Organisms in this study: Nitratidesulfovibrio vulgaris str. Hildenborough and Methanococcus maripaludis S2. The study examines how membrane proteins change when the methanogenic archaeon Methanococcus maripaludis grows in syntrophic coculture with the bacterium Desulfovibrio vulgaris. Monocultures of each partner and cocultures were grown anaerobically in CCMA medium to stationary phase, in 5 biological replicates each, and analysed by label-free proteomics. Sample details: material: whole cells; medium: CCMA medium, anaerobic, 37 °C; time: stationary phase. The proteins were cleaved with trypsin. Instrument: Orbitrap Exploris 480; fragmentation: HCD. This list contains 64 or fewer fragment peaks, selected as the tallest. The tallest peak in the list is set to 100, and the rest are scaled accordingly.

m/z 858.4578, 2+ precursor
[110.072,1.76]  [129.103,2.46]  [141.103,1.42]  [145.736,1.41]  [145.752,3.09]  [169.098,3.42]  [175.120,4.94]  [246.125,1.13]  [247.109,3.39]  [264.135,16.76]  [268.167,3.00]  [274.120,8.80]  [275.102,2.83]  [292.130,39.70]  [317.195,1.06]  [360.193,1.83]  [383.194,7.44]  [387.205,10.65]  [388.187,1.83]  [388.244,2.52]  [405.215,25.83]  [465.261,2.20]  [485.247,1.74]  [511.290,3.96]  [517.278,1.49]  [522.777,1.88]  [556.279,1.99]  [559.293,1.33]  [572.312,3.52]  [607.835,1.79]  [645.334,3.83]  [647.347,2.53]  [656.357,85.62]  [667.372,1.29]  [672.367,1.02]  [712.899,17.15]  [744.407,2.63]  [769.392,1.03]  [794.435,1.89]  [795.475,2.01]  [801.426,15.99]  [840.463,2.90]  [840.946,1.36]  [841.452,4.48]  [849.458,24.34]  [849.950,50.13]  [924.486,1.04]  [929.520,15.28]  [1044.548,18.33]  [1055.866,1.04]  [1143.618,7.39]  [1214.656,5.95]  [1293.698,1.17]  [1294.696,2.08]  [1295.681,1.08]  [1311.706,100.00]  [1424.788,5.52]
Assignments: 175.120 y1 +R | 317.195 y3 +AA | 517.278 y5 +EA | 645.334 y6 +Q | 744.407 y7 +V | 801.426 y8 +G | 929.520 y9 +K | 465.261 y9^2 | 1044.548 y10 +D | 522.777 y10^2 | 1143.618 y11 +V | 572.312 y11^2 | 1214.656 y12 +A | 607.835 y12^2 | 1311.706 y13 +P | 656.357 y13^2 | 1424.788 y14 +I | 712.899 y14^2 | 794.435 y15^2 +Y | 292.130 b2 +QY | 405.215 b3 +I | 1293.698 y13-18 | 647.347 y13-18^2 | 274.120 b2-18 | 275.102 b2-17 | 387.205 b3-18 | 388.187 b3-17 | 556.279 b5-17 | 769.392 b7-18 | 264.135 a2 | 849.458 p-18^2 | 849.950 p-17^2 | 141.103 int. PA-28 | 169.098 int. PA | 268.167 int. PAV | 383.194 int. PAVD | 511.290 int. PAVDK
Peptide matches:
1. QYIPAVDKGVQEAAAR (firm)
Mods: none; Chemical formula: C75H122N22O24; Theoretical neutral mass: 1714.9002 Da; Precursor error: +0.5 ppm; Matched intensity: 93%; Protein's organism: Nitratidesulfovibrio vulgaris; Precursor neutral mass: 1714.901 Da; Order not fixed by the main ion series: E12-A13